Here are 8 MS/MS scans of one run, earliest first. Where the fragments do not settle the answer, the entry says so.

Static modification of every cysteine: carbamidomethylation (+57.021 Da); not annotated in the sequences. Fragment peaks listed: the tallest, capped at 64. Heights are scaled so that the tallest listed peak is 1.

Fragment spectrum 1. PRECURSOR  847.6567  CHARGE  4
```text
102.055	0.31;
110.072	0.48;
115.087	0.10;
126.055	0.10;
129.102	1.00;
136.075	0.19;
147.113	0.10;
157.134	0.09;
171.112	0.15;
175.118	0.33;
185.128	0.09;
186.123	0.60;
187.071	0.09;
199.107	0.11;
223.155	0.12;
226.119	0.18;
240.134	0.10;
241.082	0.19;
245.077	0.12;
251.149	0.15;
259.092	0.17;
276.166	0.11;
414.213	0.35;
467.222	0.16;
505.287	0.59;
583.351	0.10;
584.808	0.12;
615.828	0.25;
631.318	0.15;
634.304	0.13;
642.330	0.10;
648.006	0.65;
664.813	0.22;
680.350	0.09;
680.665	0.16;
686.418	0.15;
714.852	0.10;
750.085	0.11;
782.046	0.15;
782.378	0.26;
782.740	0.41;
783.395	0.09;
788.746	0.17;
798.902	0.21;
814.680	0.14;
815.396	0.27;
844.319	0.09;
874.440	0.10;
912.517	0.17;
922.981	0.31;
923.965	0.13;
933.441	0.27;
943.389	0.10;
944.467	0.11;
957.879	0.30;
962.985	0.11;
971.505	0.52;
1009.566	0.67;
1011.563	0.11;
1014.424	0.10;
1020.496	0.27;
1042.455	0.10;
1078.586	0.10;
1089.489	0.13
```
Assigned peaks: a1 102.055, imm. H 110.072, y1 175.118, y3-18(2+) 186.123, a2 199.107, y2 276.166, y9(2+) 505.287, b12-18(2+) 664.813, y13-98(2+) 680.350, y19(3+) 680.665, y6 686.418, b7-18 844.319, y8 912.517, y18-98(2+) 922.981, b8-18 943.389, y19-98(2+) 971.505, y9 1009.566, y19(2+) 1020.496, b9-18 1042.455, y10-98 1078.586
Suggested sequence: EPS(+79.97)PKQDVVGKTPPSTTVGSHS(+79.97)PPETPVLTR isolated at M+2 (prob. 70%) or EPS(+79.97)PKQDVVGKTPPSTTVGS(+79.97)HSPPETPVLTR isolated at M+2 (prob. 10%)

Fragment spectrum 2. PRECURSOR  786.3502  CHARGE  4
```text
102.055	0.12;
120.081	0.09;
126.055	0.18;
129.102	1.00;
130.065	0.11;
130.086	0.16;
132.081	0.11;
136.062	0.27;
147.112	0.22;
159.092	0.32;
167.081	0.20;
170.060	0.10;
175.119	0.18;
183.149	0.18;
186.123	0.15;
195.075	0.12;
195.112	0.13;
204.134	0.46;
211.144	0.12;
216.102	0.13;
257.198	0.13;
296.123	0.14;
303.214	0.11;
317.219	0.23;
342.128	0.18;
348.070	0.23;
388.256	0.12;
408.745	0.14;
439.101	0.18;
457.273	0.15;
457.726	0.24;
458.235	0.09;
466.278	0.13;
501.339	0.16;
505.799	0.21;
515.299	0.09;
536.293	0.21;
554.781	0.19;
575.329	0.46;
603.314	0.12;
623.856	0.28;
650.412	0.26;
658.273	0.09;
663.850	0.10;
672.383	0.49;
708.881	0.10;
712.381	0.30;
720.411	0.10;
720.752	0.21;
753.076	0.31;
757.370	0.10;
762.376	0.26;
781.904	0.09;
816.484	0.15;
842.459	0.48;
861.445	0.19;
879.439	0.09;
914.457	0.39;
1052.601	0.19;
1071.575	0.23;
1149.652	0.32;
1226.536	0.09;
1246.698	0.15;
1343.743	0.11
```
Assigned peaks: imm. E 102.055, imm. W 159.092, y1 175.119, y2 303.214, y9(2+) 536.293, y12(2+) 663.850, y13(2+) 712.381, y6 762.376, y7 861.445, y9 1071.575, b10-98 1226.536
Suggested sequence: WEETRT(+79.97)PESQPDT(+79.97)PPGTPLVSQDEKR isolated at M+2 (prob. 45%) or WEETRTPES(+79.97)QPDT(+79.97)PPGTPLVSQDEKR isolated at M+2 (prob. 25%) or WEET(+79.97)RTPESQPDT(+79.97)PPGTPLVSQDEKR isolated at M+2 (prob. 10%)

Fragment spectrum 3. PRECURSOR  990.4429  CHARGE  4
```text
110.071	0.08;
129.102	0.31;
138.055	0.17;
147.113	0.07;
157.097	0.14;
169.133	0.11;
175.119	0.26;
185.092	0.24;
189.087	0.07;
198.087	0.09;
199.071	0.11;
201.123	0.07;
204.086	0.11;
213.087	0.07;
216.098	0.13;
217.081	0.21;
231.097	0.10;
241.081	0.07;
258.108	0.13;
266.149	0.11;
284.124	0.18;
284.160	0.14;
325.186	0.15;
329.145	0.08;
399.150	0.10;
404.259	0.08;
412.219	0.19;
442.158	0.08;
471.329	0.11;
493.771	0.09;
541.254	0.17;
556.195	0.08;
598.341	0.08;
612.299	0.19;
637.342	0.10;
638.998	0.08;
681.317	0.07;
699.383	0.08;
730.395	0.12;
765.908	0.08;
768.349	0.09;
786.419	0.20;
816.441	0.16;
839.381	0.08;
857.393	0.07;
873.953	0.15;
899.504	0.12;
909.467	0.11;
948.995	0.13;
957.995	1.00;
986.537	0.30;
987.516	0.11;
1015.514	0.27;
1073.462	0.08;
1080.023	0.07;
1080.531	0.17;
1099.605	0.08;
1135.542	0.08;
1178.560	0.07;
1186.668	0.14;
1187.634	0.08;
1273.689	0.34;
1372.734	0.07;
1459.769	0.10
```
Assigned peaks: imm. H 110.071, a2 157.097, y1 175.119, b2 185.092, int. ST 189.087, int. TN-18 198.087, int. TD-18 199.071, int. SL 201.123, int. DP 213.087, int. TN 216.098, int. TD 217.081, int. QE 258.108, b3-18 266.149, int. DPA 284.124, b3 284.160, int. PVQ 325.186, int. QEA 329.145, int. DPAD 399.150, y3 404.259, b4 412.219, y9(2+) 493.771, b5 541.254, y5 598.341, b6 612.299, y12(2+) 637.342, y19(3+) 638.998, b7-18 681.317, y6 699.383, y14(2+) 730.395, y15(2+) 765.908, b8-18 768.349, y7 786.419, y16(2+) 816.441, b9-18 839.381, b9 857.393, y17(2+) 873.953, y8 899.504, y18(2+) 909.467, y19-18(2+) 948.995, y19(2+) 957.995, y9 986.537, y20(2+) 1015.514, b11 1073.462, y21(2+) 1080.023, y21(2+)+i 1080.531, y10 1099.605, y22-17(2+) 1135.542, y23-98(2+) 1178.560, y11 1186.668, y12 1273.689, y13 1372.734, y14 1459.769
Suggested sequence: SPVQEASSATDTDTNS(+79.97)QEDPADTASVSSLSLSTGHTKR isolated at M+1 (prob. 60%) or SPVQEASSATDTDT(+79.97)NSQEDPADTASVSSLSLSTGHTKR isolated at M+1 (prob. 15%) or SPVQEASSATDT(+79.97)DTNSQEDPADTASVSSLSLSTGHTKR isolated at M+1 (prob. 10%) or SPVQEASSATDTDTN(+0.98)S(+79.97)QEDPADTASVSSLSLSTGHTKR (prob. 5%)

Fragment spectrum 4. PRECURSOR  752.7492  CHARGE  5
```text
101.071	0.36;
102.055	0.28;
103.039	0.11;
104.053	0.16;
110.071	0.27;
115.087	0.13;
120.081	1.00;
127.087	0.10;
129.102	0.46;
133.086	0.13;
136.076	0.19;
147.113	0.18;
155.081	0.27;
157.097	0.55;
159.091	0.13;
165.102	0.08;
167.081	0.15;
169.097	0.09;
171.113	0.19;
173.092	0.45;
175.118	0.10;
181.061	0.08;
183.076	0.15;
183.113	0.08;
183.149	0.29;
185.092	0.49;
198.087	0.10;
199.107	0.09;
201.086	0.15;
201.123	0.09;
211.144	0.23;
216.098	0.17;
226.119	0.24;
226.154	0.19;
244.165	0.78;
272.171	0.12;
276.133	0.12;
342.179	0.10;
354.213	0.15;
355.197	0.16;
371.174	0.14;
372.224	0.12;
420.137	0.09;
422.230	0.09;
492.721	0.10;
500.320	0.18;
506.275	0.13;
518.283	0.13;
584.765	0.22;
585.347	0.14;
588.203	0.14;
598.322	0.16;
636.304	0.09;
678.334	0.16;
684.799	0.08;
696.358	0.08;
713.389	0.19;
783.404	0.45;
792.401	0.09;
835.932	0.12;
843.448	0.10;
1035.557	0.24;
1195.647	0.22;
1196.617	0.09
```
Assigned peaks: imm. Q 101.071, a1 102.055, imm. M 104.053, imm. H 110.071, imm. F 120.081, y1-18 129.102, y1 147.113, a2 173.092, b2-18 183.076, b2 201.086, y2-18 226.154, y2 244.165, int. QNV 342.179, y3-18 354.213, y3-17 355.197, y3 372.224, y9(2+) 518.283, b12(2+) 684.799, y6 713.389, y15-98(2+) 835.932, y9 1035.557
Suggested sequence: EAPS(+79.97)PLMIHSPQMSQFQSLTHQS(+79.97)PPQQNVQPK isolated at M+2 (prob. 25%) or EAPSPLMIHS(+79.97)PQMSQFQSLTHQS(+79.97)PPQQNVQPK isolated at M+2 (prob. 25%) or EAPS(+79.97)PLMIHSPQMSQFQS(+79.97)LTHQSPPQQNVQPK isolated at M+2 (prob. 10%) or EAPSPLMIHS(+79.97)PQMSQFQS(+79.97)LTHQSPPQQNVQPK isolated at M+2 (prob. 10%)

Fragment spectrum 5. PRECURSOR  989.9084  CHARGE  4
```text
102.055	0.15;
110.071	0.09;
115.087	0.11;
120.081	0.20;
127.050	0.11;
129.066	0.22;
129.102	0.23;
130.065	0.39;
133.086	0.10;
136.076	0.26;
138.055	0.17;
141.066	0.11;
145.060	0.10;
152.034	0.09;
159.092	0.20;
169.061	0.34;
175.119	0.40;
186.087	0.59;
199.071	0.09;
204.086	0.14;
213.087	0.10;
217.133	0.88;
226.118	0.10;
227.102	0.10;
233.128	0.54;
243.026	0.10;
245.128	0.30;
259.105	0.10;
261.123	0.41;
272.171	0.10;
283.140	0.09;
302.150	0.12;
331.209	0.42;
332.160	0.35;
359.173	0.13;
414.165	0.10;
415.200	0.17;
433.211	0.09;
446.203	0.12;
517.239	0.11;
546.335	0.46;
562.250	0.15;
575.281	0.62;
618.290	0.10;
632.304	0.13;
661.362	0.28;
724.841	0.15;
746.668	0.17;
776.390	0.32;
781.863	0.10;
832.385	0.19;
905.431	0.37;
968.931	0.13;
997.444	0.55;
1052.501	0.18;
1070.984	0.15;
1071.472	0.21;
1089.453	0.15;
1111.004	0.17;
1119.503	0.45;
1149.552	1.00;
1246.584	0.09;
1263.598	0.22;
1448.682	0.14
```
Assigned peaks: imm. E 102.055, imm. F 120.081, int. SG-18 127.050, int. GA 129.066, imm. Y 136.076, int. SG 145.060, imm. W 159.092, b2-17 169.061, y1 175.119, b2 186.087, int. PF-28 217.133, int. QP 226.118, int. PY-28 233.128, int. PF 245.128, int. SGN 259.105, int. PY 261.123, b3 283.140, int. PFG 302.150, y3 331.209, int. PYA 332.160, int. NPF 359.173, int. PYAT 433.211, b4 446.203, b5 517.239, y5 546.335, int. PYATE 562.250, y10(2+) 575.281, b6 618.290, y11(2+) 632.304, y6 661.362, y14(2+) 724.841, y22(3+) 746.668, y7 776.390, y15(2+) 781.863, y16(2+) 832.385, y8 905.431, y19(2+) 968.931, y20(2+) 997.444, y9 1052.501, y21(2+) 1070.984, y22(2+) 1119.503, y10 1149.552, y11 1263.598, y14 1448.682
Suggested sequence: GQPYATEWS(+79.97)DDESGNPFGGSETNGGANPFEDDSKGVR isolated at M+2 (prob. 55%) or GQPYATEWSDDES(+79.97)GNPFGGSETNGGANPFEDDSKGVR isolated at M+2 (prob. 40%)

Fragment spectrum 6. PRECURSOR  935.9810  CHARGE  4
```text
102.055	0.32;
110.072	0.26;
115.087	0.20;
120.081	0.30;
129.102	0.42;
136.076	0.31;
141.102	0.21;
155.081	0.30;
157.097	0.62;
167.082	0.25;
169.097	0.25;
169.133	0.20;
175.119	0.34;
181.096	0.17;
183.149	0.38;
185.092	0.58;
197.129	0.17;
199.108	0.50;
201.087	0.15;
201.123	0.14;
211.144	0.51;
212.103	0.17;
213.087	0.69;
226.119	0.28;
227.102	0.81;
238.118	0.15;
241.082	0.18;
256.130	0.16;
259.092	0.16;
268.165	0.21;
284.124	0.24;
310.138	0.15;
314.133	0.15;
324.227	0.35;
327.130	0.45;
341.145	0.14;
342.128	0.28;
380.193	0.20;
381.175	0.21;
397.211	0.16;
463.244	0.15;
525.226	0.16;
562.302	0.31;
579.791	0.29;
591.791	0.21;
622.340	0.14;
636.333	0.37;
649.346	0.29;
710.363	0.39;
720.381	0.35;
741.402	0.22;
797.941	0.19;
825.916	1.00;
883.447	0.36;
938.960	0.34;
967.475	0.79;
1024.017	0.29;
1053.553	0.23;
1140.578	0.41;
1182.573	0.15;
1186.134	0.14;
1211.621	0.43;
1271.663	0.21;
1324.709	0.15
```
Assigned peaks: imm. E 102.055, imm. H 110.072, imm. Y 136.076, int. PG 155.081, y1 175.119, int. LP-28 183.149, b3(2+) 199.108, int. AE 201.087, int. LP 211.144, int. PN 212.103, int. PQ 226.119, int. EP 227.102, int. LGP 268.165, int. EPG 284.124, int. LPL 324.227, int. PND 327.130, int. EPN 341.145, int. PGPQ 380.193, int. EPGP 381.175, int. LGPE 397.211, y3 463.244, b11-98(2+) 579.791, b12-98(2+) 636.333, y5 649.346, b6 710.363, y6 720.381, b14-98(2+) 741.402, b15-98(2+) 797.941, y15(2+) 825.916, y7 883.447, y17(2+) 938.960, y18(2+) 967.475, y19(2+) 1024.017, y9 1053.553, y10 1140.578, y11 1211.621, b12-98 1271.663, y12 1324.709
Suggested sequence: KMHLAEPGPQS(+79.97)LPLLLGPEPNDLASGLYASVCKR isolated at M+2 (prob. 99%)

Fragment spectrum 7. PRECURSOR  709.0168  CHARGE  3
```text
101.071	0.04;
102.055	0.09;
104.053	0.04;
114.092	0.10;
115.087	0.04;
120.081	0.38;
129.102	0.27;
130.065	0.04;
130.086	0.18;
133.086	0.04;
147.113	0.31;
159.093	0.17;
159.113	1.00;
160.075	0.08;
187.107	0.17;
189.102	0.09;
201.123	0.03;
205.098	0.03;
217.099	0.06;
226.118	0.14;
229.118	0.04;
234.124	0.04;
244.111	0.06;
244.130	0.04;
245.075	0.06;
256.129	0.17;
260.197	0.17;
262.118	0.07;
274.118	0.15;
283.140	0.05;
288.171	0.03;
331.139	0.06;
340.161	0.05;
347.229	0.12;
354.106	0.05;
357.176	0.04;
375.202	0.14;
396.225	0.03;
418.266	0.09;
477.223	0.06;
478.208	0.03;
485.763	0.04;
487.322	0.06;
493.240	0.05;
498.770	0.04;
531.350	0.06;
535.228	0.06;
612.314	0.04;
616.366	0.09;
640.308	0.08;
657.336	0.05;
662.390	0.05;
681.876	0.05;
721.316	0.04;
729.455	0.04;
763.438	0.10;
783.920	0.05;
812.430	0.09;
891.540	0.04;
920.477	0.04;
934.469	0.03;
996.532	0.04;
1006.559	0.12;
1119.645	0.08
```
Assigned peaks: imm. M 104.053, imm. F 120.081, y1-18 129.102, y1-17 130.086, y1 147.113, imm. W 159.093, a2 159.113, b2 187.107, y4-17(2+) 201.123, int. FG 205.098, int. ID 229.118, int. DK 244.130, b3-98 256.129, y2 260.197, int. FGG 262.118, y3 347.229, b3 354.106, y4 418.266, y5 531.350, y6 662.390, y12(2+) 681.876, y7 763.438, y14(2+) 783.920, y15(2+) 812.430, y8 891.540, y17-98(2+) 920.477, y9 1006.559, y10 1119.645
Suggested sequence: SVS(+79.97)FGGFGWIDKTMLASLK isolated at M+1 (prob. 98%)

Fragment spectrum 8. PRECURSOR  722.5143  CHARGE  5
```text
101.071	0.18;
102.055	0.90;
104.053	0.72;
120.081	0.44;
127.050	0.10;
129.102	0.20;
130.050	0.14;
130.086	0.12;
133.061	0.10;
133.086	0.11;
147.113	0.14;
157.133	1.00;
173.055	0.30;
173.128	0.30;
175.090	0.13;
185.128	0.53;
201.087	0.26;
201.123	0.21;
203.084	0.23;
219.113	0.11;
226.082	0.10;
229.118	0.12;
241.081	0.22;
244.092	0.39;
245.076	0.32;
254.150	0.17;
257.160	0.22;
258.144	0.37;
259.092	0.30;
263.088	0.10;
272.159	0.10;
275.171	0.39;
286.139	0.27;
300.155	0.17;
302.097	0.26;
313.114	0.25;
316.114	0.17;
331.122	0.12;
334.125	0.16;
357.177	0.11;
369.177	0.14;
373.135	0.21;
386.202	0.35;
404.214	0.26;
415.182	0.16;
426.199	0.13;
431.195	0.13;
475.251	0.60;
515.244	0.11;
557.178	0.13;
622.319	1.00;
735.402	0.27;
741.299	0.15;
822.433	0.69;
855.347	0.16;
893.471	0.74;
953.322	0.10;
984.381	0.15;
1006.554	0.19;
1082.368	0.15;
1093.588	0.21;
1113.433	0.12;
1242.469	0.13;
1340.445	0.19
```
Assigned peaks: imm. Q 101.071, imm. E 102.055, imm. M 104.053, imm. F 120.081, y1-18 129.102, y1-17 130.086, y1 147.113, a2 157.133, int. GD 173.055, int. SL-28 173.128, int. AM-28 175.090, b2 185.128, int. EA 201.087, int. SL 201.123, int. AM 203.084, int. FA 219.113, int. EN-18 226.082, int. LD 229.118, int. EE-18 241.081, int. EN 244.092, int. ED 245.076, int. SLA-18 254.150, y2-18 257.160, y2-17 258.144, int. EE 259.092, int. MM 263.088, int. SLA 272.159, y2 275.171, int. LGD 286.139, int. ELG 300.155, int. GED 302.097, int. DQS-18 313.114, int. DEA 316.114, int. DQS 331.122, int. AMM 334.125, int. LDQ 357.177, int. ENE 373.135, y3-18 386.202, y3 404.214, int. ELGD 415.182, int. MALD 431.195, y4 475.251, y5 622.319, y6 735.402, b8-98 741.299, y7 822.433, b9-98 855.347, y8 893.471, b9 953.322, b10-98 984.381, y9 1006.554, b10 1082.368, y10 1093.588, b11-98 1113.433, b12-98 1242.469, b12 1340.445
Suggested sequence: ALGGEDS(+79.97)ENEEELGDEAMMALDQSLASLFAEQK isolated at M+1 (prob. 98%)

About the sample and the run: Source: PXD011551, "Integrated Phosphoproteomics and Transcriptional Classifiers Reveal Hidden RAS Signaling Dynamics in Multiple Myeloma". The material is from Homo sapiens. Sample details: health: multiple myeloma; strain: AMO-1; extract: phosphopeptide enrichment (Fe3+-IMAC). Digestion protease: trypsin. Mass spectrometer: Q Exactive Plus. Fragmentation method: HCD.